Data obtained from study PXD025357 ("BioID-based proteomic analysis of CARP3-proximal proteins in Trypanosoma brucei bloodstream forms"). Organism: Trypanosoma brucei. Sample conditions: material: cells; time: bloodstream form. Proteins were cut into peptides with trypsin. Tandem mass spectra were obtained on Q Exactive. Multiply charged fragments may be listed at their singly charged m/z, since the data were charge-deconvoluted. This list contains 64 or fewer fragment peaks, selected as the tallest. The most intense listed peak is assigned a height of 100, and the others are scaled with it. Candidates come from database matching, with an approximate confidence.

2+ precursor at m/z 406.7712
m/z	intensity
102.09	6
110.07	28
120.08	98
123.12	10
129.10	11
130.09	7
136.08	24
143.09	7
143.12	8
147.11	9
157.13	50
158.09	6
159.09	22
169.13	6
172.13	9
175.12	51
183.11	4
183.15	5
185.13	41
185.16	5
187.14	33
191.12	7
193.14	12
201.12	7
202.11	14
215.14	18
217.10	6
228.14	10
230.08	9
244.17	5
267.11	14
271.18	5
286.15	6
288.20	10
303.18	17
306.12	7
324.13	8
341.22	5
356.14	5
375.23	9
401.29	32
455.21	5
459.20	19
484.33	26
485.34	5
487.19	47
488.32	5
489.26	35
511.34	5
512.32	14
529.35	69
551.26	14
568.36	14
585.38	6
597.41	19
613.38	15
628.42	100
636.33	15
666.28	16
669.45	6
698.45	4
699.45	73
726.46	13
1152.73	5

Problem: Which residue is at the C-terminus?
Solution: R (arginine).

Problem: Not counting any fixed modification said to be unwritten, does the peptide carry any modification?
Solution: No modification to report.

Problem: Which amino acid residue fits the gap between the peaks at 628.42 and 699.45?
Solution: Difference 71.03, in line with alanine (A) (residue mass 71.04).

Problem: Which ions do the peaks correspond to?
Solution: 175.12 [y1], 288.20 [y2], 401.29 [y3], 529.35 [y4], 628.42 [y5], 699.45 [y6], 185.13 [b2], 158.09 [y1-NH3], 271.18 [y2-NH3], 511.34 [y4-H2O], 512.32 [y4-NH3], 157.13 [a2], 341.22 [internal-VQL]

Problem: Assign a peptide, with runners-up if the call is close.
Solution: LAVQLLR [0.99]